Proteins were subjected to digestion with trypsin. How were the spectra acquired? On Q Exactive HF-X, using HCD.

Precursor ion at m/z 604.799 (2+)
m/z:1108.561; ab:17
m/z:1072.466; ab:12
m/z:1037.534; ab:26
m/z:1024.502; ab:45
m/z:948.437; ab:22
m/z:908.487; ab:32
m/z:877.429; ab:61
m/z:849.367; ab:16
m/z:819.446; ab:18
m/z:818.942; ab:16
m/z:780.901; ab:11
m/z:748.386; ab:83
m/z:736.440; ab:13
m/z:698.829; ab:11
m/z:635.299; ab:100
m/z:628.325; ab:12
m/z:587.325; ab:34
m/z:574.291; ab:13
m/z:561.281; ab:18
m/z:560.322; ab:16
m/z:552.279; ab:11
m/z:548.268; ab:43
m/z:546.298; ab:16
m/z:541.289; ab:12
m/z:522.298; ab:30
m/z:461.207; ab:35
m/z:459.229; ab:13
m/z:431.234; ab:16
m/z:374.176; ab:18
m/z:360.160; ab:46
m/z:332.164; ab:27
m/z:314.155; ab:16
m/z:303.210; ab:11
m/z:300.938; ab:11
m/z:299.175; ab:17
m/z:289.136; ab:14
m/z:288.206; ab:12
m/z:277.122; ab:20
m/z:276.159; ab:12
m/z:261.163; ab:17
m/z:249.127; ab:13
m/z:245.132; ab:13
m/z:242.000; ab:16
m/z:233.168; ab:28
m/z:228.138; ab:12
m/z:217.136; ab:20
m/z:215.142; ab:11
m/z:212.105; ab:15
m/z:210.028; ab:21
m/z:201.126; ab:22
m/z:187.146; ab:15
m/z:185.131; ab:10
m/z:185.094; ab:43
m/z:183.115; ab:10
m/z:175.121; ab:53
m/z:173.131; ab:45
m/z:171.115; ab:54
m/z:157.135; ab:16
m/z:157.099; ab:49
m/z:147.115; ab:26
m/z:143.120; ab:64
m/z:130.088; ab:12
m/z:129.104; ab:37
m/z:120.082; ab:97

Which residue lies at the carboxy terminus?
Arginine (R).

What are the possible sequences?
SPFELSGGQMR [0.99]

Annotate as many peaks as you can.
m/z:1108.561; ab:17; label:unknown
m/z:1072.466; ab:12; label:unknown
m/z:1037.534; ab:26; label:unknown
m/z:1024.502; ab:45; label:y9
m/z:948.437; ab:22; label:unknown
m/z:908.487; ab:32; label:unknown
m/z:877.429; ab:61; label:y8
m/z:849.367; ab:16; label:unknown
m/z:819.446; ab:18; label:unknown
m/z:818.942; ab:16; label:unknown
m/z:780.901; ab:11; label:unknown
m/z:748.386; ab:83; label:y7
m/z:736.440; ab:13; label:unknown
m/z:698.829; ab:11; label:unknown
m/z:635.299; ab:100; label:y6
m/z:628.325; ab:12; label:unknown
m/z:587.325; ab:34; label:unknown
m/z:574.291; ab:13; label:b5
m/z:561.281; ab:18; label:y10²⁺
m/z:560.322; ab:16; label:unknown
m/z:552.279; ab:11; label:y10-H2O²⁺
m/z:548.268; ab:43; label:y5
m/z:546.298; ab:16; label:a5
m/z:541.289; ab:12; label:unknown
m/z:522.298; ab:30; label:unknown
m/z:461.207; ab:35; label:b4
m/z:459.229; ab:13; label:unknown
m/z:431.234; ab:16; label:unknown
m/z:374.176; ab:18; label:int. PFE
m/z:360.160; ab:46; label:unknown
m/z:332.164; ab:27; label:b3
m/z:314.155; ab:16; label:b3-H2O
m/z:303.210; ab:11; label:unknown
m/z:300.938; ab:11; label:unknown
m/z:299.175; ab:17; label:unknown
m/z:289.136; ab:14; label:y2-NH3
m/z:288.206; ab:12; label:unknown
m/z:277.122; ab:20; label:int. FE
m/z:276.159; ab:12; label:unknown
m/z:261.163; ab:17; label:unknown
m/z:249.127; ab:13; label:int. FE-CO
m/z:245.132; ab:13; label:int. PF
m/z:242.000; ab:16; label:unknown
m/z:233.168; ab:28; label:unknown
m/z:228.138; ab:12; label:unknown
m/z:217.136; ab:20; label:int. PF-CO
m/z:215.142; ab:11; label:unknown
m/z:212.105; ab:15; label:unknown
m/z:210.028; ab:21; label:unknown
m/z:201.126; ab:22; label:int. LS
m/z:187.146; ab:15; label:unknown
m/z:185.131; ab:10; label:unknown
m/z:185.094; ab:43; label:b2
m/z:183.115; ab:10; label:int. LS-H2O
m/z:175.121; ab:53; label:y1
m/z:173.131; ab:45; label:int. LS-CO
m/z:171.115; ab:54; label:unknown
m/z:157.135; ab:16; label:unknown
m/z:157.099; ab:49; label:a2
m/z:147.115; ab:26; label:unknown
m/z:143.120; ab:64; label:unknown
m/z:130.088; ab:12; label:unknown
m/z:129.104; ab:37; label:unknown
m/z:120.082; ab:97; label:imm. F

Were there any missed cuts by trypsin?
Missed cleavages: none.

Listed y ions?
y1, y5, y6, y7, y8, y9 and y10.

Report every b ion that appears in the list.
b2, b3, b4 and b5.

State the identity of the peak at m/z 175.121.
Peak m/z 175.121 -> y1: the last residue (R), charge 1+.